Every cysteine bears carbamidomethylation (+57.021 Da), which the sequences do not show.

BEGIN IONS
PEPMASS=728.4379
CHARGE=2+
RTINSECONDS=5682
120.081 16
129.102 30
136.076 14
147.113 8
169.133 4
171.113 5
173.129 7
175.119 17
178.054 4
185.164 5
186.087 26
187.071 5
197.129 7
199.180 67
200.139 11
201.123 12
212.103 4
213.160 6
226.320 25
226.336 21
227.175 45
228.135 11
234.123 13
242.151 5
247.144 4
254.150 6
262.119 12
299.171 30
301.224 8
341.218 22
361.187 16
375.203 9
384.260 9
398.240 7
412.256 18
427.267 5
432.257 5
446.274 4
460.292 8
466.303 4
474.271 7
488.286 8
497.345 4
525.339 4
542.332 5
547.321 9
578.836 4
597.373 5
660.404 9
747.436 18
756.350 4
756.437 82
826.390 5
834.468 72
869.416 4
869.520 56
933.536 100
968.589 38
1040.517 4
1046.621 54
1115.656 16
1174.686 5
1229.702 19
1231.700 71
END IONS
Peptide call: LLNFVLPNISLGR, 0.99
Modifications: none
Theoretical neutral mass: 1454.8609 Da
Explained intensity: 38%
Bonds covered: 7 of 12
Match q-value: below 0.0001
Source protein: Monoglyceride lipase (Mgll, Q8R431)
Protein positions: 166-178
Observed mass: 1454.861 Da
Residues whose order the peaks leave open: P7-I9, S10-G12
Peak annotations: y1 = 175.119, y4 = 432.257, y7 = 756.437, y8 = 869.520, y9 = 968.589, y10 = 1115.656, y11 = 1229.702, b2 = 227.175, b3 = 341.218, b4 = 488.286, a2 = 199.180, a4 = 460.292, NFV internal = 361.187, LNF internal = 375.203, LNFV internal = 474.271, immonium F = 120.081

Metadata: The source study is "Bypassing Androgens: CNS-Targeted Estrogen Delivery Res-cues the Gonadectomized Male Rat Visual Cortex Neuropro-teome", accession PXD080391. Organism(s): Rattus norvegicus. Experimental condition: strain: Brown Norway; material: visual cortex. Cleaved with trypsin. Which instrument? Orbitrap Exploris 480.